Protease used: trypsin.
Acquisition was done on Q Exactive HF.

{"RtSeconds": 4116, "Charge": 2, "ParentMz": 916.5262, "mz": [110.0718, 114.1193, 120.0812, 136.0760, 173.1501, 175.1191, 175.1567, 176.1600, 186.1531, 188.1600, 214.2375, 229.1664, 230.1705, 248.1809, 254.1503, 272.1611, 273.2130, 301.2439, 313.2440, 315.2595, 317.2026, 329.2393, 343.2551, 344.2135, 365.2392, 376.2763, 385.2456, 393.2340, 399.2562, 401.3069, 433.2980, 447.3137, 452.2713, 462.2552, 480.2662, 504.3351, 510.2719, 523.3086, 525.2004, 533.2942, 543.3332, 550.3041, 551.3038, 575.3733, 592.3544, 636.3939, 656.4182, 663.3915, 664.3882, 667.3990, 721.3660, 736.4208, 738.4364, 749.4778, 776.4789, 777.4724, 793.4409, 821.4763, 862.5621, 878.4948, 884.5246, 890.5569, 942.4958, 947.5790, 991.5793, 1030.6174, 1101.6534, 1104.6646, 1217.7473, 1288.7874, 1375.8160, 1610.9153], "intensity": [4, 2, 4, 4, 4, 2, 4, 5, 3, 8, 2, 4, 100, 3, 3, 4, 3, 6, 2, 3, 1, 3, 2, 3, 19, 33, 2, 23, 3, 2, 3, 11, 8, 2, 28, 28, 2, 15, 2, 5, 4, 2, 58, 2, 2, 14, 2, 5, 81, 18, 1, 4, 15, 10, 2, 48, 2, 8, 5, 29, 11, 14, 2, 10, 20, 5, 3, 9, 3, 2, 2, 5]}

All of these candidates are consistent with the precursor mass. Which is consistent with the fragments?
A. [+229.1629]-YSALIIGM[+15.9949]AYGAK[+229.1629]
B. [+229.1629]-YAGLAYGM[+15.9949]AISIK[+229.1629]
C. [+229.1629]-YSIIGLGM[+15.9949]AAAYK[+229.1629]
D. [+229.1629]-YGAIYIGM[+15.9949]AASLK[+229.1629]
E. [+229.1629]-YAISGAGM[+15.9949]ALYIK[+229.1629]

A ([+229.1629]-YSALIIGM[+15.9949]AYGAK[+229.1629]). How many b and y ions match? 13 for A, 2 for B, 3 for C, 2 for D and 3 for E.

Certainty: 99%
Peak annotations: immonium Y at 136.0760; tag ion at 230.1705; internal-SAL-H2O at 254.1503; internal-SAL at 272.1611; a1+ at 365.2392; y1+ at 376.2763; internal-SALI at 385.2456; b1+ at 393.2340; y2+ at 447.3137; a2+ at 452.2713; b2-H2O+ at 462.2552; b2+ at 480.2662; y3+ at 504.3351; a3+ at 523.3086; b3-H2O+ at 533.2942; b3+ at 551.3038; a4+ at 636.3939; b4+ at 664.3882; y4+ at 667.3990; y5+ at 738.4364; a5+ at 749.4778; b5+ at 777.4724; y6-CH4SO+ at 821.4763; a6+ at 862.5621; y7-CH4SO+ at 878.4948; parent-CH4SO++ at 884.5246; b6+ at 890.5569; y7+ at 942.4958; b7+ at 947.5790; y8-CH4SO+ at 991.5793; b8-CH4SO+ at 1030.6174; b9-CH4SO+ at 1101.6534; y9-CH4SO+ at 1104.6646; y10-CH4SO+ at 1217.7473; y11-CH4SO+ at 1288.7874; y12-CH4SO+ at 1375.8160
Likely interfering peptide: [+229.1629]-VVDLM[+15.9949]AYMASK[+229.1629]E [z=2] - b3+ at 543.3332; y3+ at 592.3544; b4+ at 656.4182; y4+ at 663.3915